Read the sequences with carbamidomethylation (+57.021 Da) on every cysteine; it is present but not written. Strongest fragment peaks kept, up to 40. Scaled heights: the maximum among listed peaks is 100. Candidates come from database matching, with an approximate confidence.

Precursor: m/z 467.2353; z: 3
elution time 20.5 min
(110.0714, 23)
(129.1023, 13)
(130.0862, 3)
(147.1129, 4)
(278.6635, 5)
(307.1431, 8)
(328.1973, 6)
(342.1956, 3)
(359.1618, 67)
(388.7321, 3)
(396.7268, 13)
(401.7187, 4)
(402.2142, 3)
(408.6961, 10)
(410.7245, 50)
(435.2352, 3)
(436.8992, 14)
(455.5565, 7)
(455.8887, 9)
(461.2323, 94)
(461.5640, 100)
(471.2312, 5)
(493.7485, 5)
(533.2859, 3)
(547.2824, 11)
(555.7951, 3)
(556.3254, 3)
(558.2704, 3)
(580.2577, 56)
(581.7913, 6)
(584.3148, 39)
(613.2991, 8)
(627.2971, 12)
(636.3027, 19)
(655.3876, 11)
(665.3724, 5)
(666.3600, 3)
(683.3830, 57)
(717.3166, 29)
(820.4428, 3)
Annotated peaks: y1 +K (147.1129) | y2 +C (307.1431) | y4 +LC (580.2577) | y5 +H (717.3166) | y5(2+) (359.1618) | y6(2+) +V (408.6961) | y8(2+) +GL (493.7485) | y9(2+) +E (558.2704) | b4 (471.2312) | b5 +L (584.3148) | b6 +V (683.3830) | b6(2+) (342.1956) | b7 +H (820.4428) | b7(2+) (410.7245) | b9(2+) +LC (547.2824) | b10(2+) +C (627.2971) | y1-H2O (129.1023) | y1-NH3 (130.0862) | b6-H2O (665.3724) | b6-NH3 (666.3600) | b7-H2O(2+) (401.7187) | b7-NH3(2+) (402.2142) | a6 (655.3876) | p-H2O(3+) (461.2323) | p-NH3(3+) (461.5640) | Imm-H (110.0714)
Peptide call: QREGLVHLCCK
Probability correct: 0.99
Other contenders: none
Formula: C57H98N20O17S2; Theoretical neutral mass: 1398.6860 Da; Precursor error: -1.4 ppm; Neutral mass: 1398.684 Da; Residues the ladder does not order: Q1-R2, L8-C9

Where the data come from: Fragment ions were generated by HCD. These are synthetic peptides, not a digest.